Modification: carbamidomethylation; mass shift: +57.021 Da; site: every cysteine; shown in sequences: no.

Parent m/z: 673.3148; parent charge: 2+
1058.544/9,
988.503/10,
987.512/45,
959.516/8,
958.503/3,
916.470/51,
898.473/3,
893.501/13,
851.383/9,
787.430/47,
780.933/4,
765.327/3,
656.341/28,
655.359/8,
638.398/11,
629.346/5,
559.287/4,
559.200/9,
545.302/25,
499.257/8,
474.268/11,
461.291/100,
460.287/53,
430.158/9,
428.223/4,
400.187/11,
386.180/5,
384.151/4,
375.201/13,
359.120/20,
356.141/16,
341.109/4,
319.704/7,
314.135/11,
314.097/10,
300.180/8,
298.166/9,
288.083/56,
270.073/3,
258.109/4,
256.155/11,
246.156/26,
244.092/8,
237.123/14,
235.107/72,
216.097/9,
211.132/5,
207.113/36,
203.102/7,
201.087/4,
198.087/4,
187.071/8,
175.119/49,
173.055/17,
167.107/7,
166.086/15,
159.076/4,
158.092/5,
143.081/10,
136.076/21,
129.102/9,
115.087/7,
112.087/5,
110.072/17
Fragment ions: 112.087 Imm-R-NH3 | 115.087 AA-CO internal | 143.081 AA internal | 158.092 y(1)-NH3 | 159.076 DA-CO internal | 173.055 b(2) | 175.119 y(1) | 187.071 DA internal | 201.087 AE internal | 244.092 GDA internal | 246.156 y(2) | 258.109 DAA internal | 270.073 b(3)-H2O | 288.083 b(3) | 341.109 b(4)-H2O | 359.120 b(4) | 375.201 y(3) | 430.158 b(5) | 474.268 y(4) | 545.302 y(5) | 559.200 b(6) | 656.341 y(6)-H2O | 787.430 y(7) | 916.470 y(8) | 987.512 y(9) | 1058.544 y(10)
Proposed sequence: DGDAAELEAVEAR
Reliability: very high
Other possibilities: none close
Mods: none | Elemental formula: C54H88N16O24 | Calculated monoisotopic mass: 1344.6157 Da | Matched intensity: 46% | Bond coverage: 10 of 12 | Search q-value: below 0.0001 | Protein: Efflux transporter, outer membrane efflux protein (MXAN_3905, Q1D5I8) | Taxon: Myxococcus xanthus | Measured neutral mass: 1344.615 Da | Order not fixed by the main ion series: D1-G2, L7-E8

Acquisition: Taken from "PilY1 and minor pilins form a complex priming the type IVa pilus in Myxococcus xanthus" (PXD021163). The sample under study is from Myxococcus xanthus DK 1622. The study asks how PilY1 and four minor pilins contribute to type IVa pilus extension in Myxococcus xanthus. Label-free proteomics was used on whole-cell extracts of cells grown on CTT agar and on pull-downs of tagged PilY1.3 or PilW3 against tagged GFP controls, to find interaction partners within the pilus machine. Experimental condition: strain: DK1622 derivative. The proteins were cleaved with trypsin. Note that the instrument was Q Exactive.